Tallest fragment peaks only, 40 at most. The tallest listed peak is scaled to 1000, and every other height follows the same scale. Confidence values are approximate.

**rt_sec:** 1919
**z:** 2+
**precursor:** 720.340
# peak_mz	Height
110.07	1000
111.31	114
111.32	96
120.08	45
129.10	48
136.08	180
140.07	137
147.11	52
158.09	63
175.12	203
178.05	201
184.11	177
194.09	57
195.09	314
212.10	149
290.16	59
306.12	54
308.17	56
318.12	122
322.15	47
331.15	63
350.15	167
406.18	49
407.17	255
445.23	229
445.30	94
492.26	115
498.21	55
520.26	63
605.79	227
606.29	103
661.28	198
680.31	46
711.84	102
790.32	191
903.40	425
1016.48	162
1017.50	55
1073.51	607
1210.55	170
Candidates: {"QTHGILEYYC(cam)R": "secure"}
Monoisotopic mass: 1438.6663 Da | Matched intensity: 71% | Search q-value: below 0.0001 | From protein: Probable ATP-dependent RNA helicase DDX41 (DDX41, Q9UJV9) | Protein positions: 272-282 | Neutral mass: 1438.665 Da
Fragment ions:
  110.07 immonium H
  136.08 immonium Y
  158.09 y1-NH3
  175.12 y1
  195.09 int. HG
  212.10 b2-H2O
  308.17 int. HGI
  318.12 y2-NH3
  350.15 b3-NH3
  406.18 b4-H2O
  407.17 b4-NH3
  498.21 y3
  520.26 b5-NH3
  605.79 y9 2+
  661.28 y4
  790.32 y5
  903.40 y6
  1016.48 y7
  1073.51 y8
  1210.55 y9

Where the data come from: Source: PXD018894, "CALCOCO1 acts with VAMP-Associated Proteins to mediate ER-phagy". The sample was obtained from Homo sapiens. The protease used was trypsin. Fragmentation by HCD; spectra measured on Q Exactive.